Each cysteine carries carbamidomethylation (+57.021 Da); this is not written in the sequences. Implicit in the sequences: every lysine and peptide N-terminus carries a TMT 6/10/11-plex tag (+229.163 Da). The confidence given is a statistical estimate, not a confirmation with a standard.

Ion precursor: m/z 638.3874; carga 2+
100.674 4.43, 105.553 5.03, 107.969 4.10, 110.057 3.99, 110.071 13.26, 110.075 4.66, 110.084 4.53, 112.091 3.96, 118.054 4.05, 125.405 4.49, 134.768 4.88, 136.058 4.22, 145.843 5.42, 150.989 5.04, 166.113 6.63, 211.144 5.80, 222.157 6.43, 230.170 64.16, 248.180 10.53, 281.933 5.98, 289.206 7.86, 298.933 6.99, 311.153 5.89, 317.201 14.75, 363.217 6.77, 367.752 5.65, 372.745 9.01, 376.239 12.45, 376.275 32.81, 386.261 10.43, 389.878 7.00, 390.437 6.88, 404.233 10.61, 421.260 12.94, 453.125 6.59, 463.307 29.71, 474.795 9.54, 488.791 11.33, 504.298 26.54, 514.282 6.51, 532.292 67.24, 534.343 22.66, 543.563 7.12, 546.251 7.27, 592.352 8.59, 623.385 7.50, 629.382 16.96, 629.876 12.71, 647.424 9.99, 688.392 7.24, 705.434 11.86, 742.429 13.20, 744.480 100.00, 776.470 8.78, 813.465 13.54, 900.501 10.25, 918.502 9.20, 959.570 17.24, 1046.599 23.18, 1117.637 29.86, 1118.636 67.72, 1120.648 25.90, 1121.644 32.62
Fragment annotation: {"376.275": "y1", "463.307": "y2", "534.343": "y3", "647.424": "y4", "744.480": "y5", "372.745": "y5^2+", "959.570": "y7", "317.201": "b1", "404.233": "b2", "532.292": "b3", "742.429": "b5", "813.465": "b6", "900.501": "b7", "514.282": "b3-18", "289.206": "a1", "376.239": "a2", "504.298": "a3", "629.382": "p-18^2+", "629.876": "p-17^2+", "211.144": "int PL", "230.170": "whole tag"}
Match: SSQPLASK
Assignment confidence: 99%
Runners-up: nothing close
Calculated mass: 1274.7600 Da
Species: Felis catus

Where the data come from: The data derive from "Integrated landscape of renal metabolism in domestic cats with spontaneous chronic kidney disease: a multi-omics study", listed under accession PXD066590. The sample was sourced from Felis catus. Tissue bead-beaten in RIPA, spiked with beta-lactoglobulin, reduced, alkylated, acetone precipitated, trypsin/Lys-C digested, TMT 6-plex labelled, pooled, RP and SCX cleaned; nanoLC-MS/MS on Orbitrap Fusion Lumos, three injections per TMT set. Sample conditions: material: kidney medulla. Protein digestion was performed with trypsin. Data were collected on Orbitrap Fusion Lumos.